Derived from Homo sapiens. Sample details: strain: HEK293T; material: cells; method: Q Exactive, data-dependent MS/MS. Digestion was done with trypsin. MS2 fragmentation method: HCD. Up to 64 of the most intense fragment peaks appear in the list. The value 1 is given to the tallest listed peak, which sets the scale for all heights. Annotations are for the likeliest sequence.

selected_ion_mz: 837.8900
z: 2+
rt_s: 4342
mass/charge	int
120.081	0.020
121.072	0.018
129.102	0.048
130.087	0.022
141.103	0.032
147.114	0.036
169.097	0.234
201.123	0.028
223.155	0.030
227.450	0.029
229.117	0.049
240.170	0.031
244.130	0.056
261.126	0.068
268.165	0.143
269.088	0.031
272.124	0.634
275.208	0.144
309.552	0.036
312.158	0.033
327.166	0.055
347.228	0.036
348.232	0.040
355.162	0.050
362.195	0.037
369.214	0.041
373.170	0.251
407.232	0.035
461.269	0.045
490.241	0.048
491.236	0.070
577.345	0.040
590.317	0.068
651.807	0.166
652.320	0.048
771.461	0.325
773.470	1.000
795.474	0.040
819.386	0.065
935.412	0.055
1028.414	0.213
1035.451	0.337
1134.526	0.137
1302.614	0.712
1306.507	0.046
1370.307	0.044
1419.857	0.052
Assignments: {"y1 +K": 147.114, "y2 +K": 275.208, "y4 +AD": 461.269, "y5 +E": 590.317, "y7 +ND": 819.386, "y9 +TD": 1035.451, "y10 +V": 1134.526, "y12 +PA": 1302.614, "y12 2+": 651.807, "b2 +(carb)-DL": 272.124, "b3 +T": 373.170, "y1-H2O": 129.102, "y1-NH3": 130.087, "b3-H2O": 355.162, "a2": 244.130, "internal PA-CO": 141.103, "internal PA": 169.097, "internal VT": 201.123, "internal PAV": 268.165, "internal TPAV": 369.214}
Peptide: (carb)-DLTPAVTDNDEADKK
Certainty: fairly confident
Chemical formula: C68H111N19O30 | Theoretical neutral mass: 1673.7744 Da | Share of listed intensity explained: 56% | Backbone bonds with an ion: 9 of 14 | Measured neutral mass: 1673.765 Da